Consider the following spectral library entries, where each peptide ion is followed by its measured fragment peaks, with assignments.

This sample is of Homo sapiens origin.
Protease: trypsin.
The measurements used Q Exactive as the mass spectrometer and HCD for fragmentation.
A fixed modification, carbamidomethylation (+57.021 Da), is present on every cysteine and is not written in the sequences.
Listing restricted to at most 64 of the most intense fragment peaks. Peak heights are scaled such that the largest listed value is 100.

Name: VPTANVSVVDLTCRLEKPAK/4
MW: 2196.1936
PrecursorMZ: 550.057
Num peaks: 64
159.113 9
169.097 21
169.134 10 a2
171.113 9
171.149 7
185.165 100
187.108 23
199.107 9
201.124 22 y2-17
213.160 44
215.104 8
215.140 9
218.151 8 y2
229.118 6
243.135 35
243.642 6
252.135 9 int. PTA-18
270.144 7 int. PTA
283.141 6
297.193 15 y3-18
298.175 7 b3
315.203 94 y3
326.178 21
342.202 8
384.187 36 int. PTAN
438.236 7
443.297 10 y4
449.743 21
462.268 15
466.234 7 b5-17
483.257 69 b5
551.807 17 y9(2+)
552.292 8
570.293 8 int. PTANVS
582.327 34 b6
598.826 23
608.351 26 y10(2+)
648.336 58
651.344 39 b7-18
654.345 6
657.351 6 y11-17(2+)
663.342 19
665.861 47 y11(2+)
669.358 15 b7
678.368 6
686.404 6
706.400 6 y12-18(2+)
715.395 49 y12(2+)
719.889 19
750.410 6 b8-18
761.416 50
764.933 7 y13(2+)
768.432 8 b8
898.473 55
901.496 23
1016.519 24
1026.536 9
1069.584 6
1097.562 13
1115.579 20
1196.645 6 b12
1214.665 6
1215.667 7
1301.682 6
Certainty: 0.98

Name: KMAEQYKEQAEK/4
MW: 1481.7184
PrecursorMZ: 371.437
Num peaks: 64
104.053 2 Imm-M
106.574 5
110.072 11
111.044 4
115.087 2
116.071 3
119.049 3
129.056 6
129.066 5
129.102 100 y1-18
130.050 5
130.087 19 y1-17
136.076 30 Imm-Y
147.066 5
147.113 23 y1
155.082 3
155.118 9
167.118 4
172.145 4
173.092 3
175.119 10
195.113 8
201.087 4
212.140 3
213.124 3
215.121 5
225.105 4
240.098 4
240.134 7
241.082 2
243.116 3 b2-17
246.157 5
247.107 4
255.182 3
258.144 11 y2-18
260.143 5 b2
274.188 4
276.156 4 y2
280.947 4
285.009 4
285.135 3
286.010 10
292.167 3
301.130 3
311.137 4
313.169 4 b3-18
314.155 3 b3-17
331.180 9 b3
347.192 6 y3
354.212 2
356.070 13
358.139 3
366.700 3 y6(2+)
458.228 4 y4-17
460.222 3 b4
475.250 2 y4
477.249 6
503.746 3 y8-17(2+)
514.229 3
559.263 3
569.256 5
586.282 5 y5-18
604.293 8 y5
732.384 3 y6
Certainty: 0.99

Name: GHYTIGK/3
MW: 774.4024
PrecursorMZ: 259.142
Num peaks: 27
69.070 2
70.066 7
72.081 1
74.061 2 y1(2+)
84.045 3
84.081 9 Imm-K-17
86.097 14 Imm-L/I
96.820 1
102.055 2
107.049 2
110.071 1 Imm-H
116.071 1
129.055 1
129.102 10 y1-18
130.086 3 y1-17
147.113 5 y1
161.132 2
171.117 2
175.110 3
189.128 100
195.089 5 b2
203.143 2
204.134 2 y2
241.137 2
241.195 1
242.015 2
358.151 2 b3
Certainty: 0.85